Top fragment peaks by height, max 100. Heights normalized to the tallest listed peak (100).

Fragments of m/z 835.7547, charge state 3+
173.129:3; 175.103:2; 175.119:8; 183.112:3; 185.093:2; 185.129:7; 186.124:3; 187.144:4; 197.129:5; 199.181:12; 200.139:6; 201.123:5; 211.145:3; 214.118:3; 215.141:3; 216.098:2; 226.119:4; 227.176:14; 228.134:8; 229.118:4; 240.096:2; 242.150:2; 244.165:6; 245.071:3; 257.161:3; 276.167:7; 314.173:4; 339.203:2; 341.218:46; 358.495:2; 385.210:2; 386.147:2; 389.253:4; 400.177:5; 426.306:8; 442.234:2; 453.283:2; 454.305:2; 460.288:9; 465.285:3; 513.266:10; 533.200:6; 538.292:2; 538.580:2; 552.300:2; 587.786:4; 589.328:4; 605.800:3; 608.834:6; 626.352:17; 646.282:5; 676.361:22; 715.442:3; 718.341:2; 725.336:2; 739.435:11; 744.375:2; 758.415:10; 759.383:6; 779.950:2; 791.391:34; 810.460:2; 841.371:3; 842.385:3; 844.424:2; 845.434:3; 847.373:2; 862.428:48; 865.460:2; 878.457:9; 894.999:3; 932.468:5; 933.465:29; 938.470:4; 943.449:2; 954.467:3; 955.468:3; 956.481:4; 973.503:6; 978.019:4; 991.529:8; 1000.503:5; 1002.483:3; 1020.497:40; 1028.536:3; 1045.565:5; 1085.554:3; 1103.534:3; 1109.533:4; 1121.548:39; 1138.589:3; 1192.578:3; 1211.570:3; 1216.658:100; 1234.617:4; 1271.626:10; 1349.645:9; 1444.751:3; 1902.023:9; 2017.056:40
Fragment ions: y1+ = 175.119, y2+ = 276.167, y3+ = 389.253, y4+ = 460.288, y5+ = 589.328, y6+ = 676.361, y7+ = 791.391, y8+ = 862.428, y9+ = 933.465, y10+ = 1020.497, y11+ = 1121.548, y12+ = 1234.617, y13+ = 1349.645, b2+ = 185.129, b3+ = 314.173, b4+ = 385.210, b5+ = 442.234, b6+ = 513.266, b7+ = 626.352, b8+ = 739.435, b10+ = 956.481, b13+ = 1271.626, y3-H2O++ = 186.124, y8-H2O+ = 844.424, y10-H2O+ = 1002.483, y11-H2O+ = 1103.534, y14-H2O+ = 1444.751, b10-H2O+ = 938.470, b12-H2O+ = 1138.589, SI-CO internal = 173.129, SI-H2O internal = 183.112, IT-CO internal = 187.144, IT-H2O internal = 197.129, LL-CO internal = 199.181, SI internal = 201.123, IT internal = 215.141, LL internal = 227.176, ID internal = 229.118, GAL internal = 242.150
First choice: ALEAGALLGC[+57.0215]SIDITSAADSEAITR - firm, 99%
Modified residues: carbamidomethylation on C10
Theoretical neutral mass: 2504.2428 Da
Mass error: -0.2 ppm
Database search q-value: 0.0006
Protein match: calpain-2 (capn2b, Q504F5)
Neutral mass: 2504.242 Da
Order taken from the database: A1-L2, G9-C10, S11-I12

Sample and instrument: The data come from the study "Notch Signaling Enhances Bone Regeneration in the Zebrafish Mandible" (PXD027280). The sample analysed here came from Danio rerio. The study asks how Notch signaling affects bone regeneration after mandibular injury in zebrafish, using pharmacological Notch inhibition and conditional transgenic Notch stimulation. Proteomics of the regenerating mandible tissue was used to examine how Notch shapes the metabolic landscape of the callus. Conditions of this sample: material: regenerating mandible tissue. The proteins had been digested by trypsin. The measurements were made on Q Exactive HF. Multiply charged fragments may be listed at their singly charged m/z, since the data were charge-deconvoluted.